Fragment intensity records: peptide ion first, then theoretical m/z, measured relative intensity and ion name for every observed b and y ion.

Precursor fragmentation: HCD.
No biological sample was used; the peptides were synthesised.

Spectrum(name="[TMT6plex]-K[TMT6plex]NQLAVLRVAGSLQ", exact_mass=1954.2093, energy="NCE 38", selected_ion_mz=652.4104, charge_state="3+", mz=[147.076,260.160,294.218,351.239,415.268,471.810,475.251,507.329,556.863,574.320,587.428,613.405,691.456,701.471,730.421,740.990,776.509,805.019,829.530,843.505,848.535,905.077,942.573,1013.610,1126.694,1254.753,1368.796], i=[97.0,25.0,21.0,28.0,100.0,54.0,3.0,60.0,53.0,2.0,7.0,26.0,9.0,4.0,5.0,4.0,9.0,9.0,4.0,13.0,39.0,14.0,16.0,40.0,16.0,4.0,6.0], annotation=["y_1","y_2","b_1++","b_2++","b_3++","b_4++","y_5","b_5++","b_6++","y_6","b_1","b_7++","b_8++","b_2","y_7","b_9++","b_10++","b_11++","b_3","y_8","b_12++","b_13++","y_9","y_10","y_11","y_12","y_13"])

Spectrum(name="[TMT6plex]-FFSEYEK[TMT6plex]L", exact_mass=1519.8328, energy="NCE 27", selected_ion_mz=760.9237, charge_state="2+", mz=[377.239,489.360,524.307,611.339,618.402,695.376,740.382,781.466,903.445,910.508,997.540,1032.488,1144.609], i=[76.0,50.0,40.0,18.0,17.0,100.0,35.0,54.0,12.0,15.0,33.0,28.0,53.0], annotation=["b_1","y_2","b_2","b_3","y_3","b_7++","b_4","y_4","b_5","y_5","y_6","b_6","y_7"])

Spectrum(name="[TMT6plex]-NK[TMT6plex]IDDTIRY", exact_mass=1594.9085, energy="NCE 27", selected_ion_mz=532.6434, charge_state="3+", mz=[182.081,338.182,344.213,351.239,407.781,465.295,522.808,552.314,573.332,626.859,629.874,667.341,782.368,895.452], i=[5.0,2.0,2.0,5.0,6.0,43.0,100.0,38.0,25.0,3.0,19.0,21.0,3.0,3.0], annotation=["y_1","y_2","b_1","b_2++","b_3++","b_4++","b_5++","y_4","b_6++","y_8++","b_7++","y_5","y_6","y_7"])

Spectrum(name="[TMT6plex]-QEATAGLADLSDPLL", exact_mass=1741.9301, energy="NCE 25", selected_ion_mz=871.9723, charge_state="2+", mz=[245.186,342.239,457.266,487.271,544.298,558.308,659.356,730.393,787.415,900.499,971.536,1086.563,1199.647,1286.679,1385.716,1401.706], i=[6.0,100.0,14.0,3.0,9.0,4.0,10.0,10.0,9.0,21.0,21.0,19.0,15.0,16.0,4.0,76.0], annotation=["y_2","y_3","y_4","b_2","y_5","b_3","b_4","b_5","b_6","b_7","b_8","b_9","b_10","b_11","y_14","b_12"])

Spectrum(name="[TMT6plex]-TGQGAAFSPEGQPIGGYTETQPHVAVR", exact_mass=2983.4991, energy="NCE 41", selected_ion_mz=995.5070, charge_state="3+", mz=[175.119,274.187,291.180,331.218,339.706,345.224,388.239,444.293,516.298,573.319,581.352,644.357,678.405,715.394,806.463,862.462,907.511,949.494,1036.553,1137.601,1175.589,1232.611,1300.664,1357.686,1360.669,1414.707,1624.844,1627.828], i=[31.0,8.0,2.0,18.0,3.0,33.0,14.0,17.0,28.0,44.0,6.0,86.0,48.0,100.0,6.0,48.0,14.0,41.0,6.0,8.0,4.0,4.0,2.0,4.0,4.0,11.0,3.0,3.0], annotation=["y_1","y_2","y_5++","b_1","y_6++","y_3","b_2","y_4","b_3","b_4","y_5","b_5","y_6","b_6","y_7","b_7","y_8","b_8","y_9","y_10","b_10","b_11","y_11","y_12","b_12","y_13","y_15","b_15"])

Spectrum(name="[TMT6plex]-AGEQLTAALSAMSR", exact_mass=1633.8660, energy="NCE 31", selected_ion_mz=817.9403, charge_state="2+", mz=[175.119,301.207,358.229,393.191,464.229,487.271,551.261,615.330,664.345,728.414,806.419,829.462,900.499,907.467,971.536,1020.551,1084.620,1148.609,1171.652,1242.689,1334.673], i=[84.6,87.7,35.4,10.8,12.3,100.0,30.8,67.7,23.1,61.5,44.6,41.5,38.5,60.0,61.5,33.8,27.7,36.9,33.8,21.5,49.2], annotation=["y_1","b_1","b_2","y_3","y_4","b_3","y_5","b_4","y_6","b_5","y_8","b_6","b_7","y_9","b_8","y_10","b_9","y_11","b_10","b_11","y_13"])

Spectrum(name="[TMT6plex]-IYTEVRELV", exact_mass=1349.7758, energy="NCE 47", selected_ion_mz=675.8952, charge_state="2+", mz=[118.086,231.170,343.254,496.292,506.318,516.314,607.365,615.382,736.408,744.425,835.476,845.473,1008.536], i=[10.0,41.0,100.0,14.0,60.0,43.0,47.0,51.0,95.0,5.0,21.0,10.0,14.0], annotation=["y_1","y_2","b_1","b_6++","b_2","y_4","b_3","y_5","b_4","y_6","b_5","y_7","y_8"])

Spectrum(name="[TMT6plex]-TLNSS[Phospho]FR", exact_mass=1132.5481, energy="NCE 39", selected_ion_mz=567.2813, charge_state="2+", mz=[175.119,322.187,331.218,444.302,558.345,645.377], i=[100.0,37.0,31.0,21.0,54.0,7.0], annotation=["y_1","y_2","b_1","b_2","b_3","b_4"])

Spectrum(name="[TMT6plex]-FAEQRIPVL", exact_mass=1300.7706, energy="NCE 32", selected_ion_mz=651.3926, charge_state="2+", mz=[132.102,231.170,328.223,377.239,431.243,441.307,448.276,487.785,536.311,577.318,585.845,597.408,705.377,725.467,854.509,861.478,925.547,974.562], i=[2.0,9.0,48.0,35.0,100.0,8.0,22.0,44.0,14.0,75.0,54.0,5.0,8.0,53.0,7.0,7.0,24.0,4.0], annotation=["y_1","y_2","y_3","b_1","b_5++","y_4","b_2","b_6++","b_7++","b_3","b_8++","y_5","b_4","y_6","y_7","b_5","y_8","b_6"])

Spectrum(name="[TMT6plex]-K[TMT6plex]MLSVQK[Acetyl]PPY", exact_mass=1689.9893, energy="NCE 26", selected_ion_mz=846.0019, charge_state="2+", mz=[279.134,376.187,546.292,573.359,587.428,658.412,706.939,718.469,831.553,918.585,1017.653,1145.712,1315.817], i=[12.0,100.0,5.0,3.0,1.0,58.0,6.0,1.0,2.0,1.0,3.0,6.0,28.0], annotation=["y_2","y_3","y_4","b_6++","b_1","b_7++","b_8++","b_2","b_3","b_4","b_5","b_6","b_7"])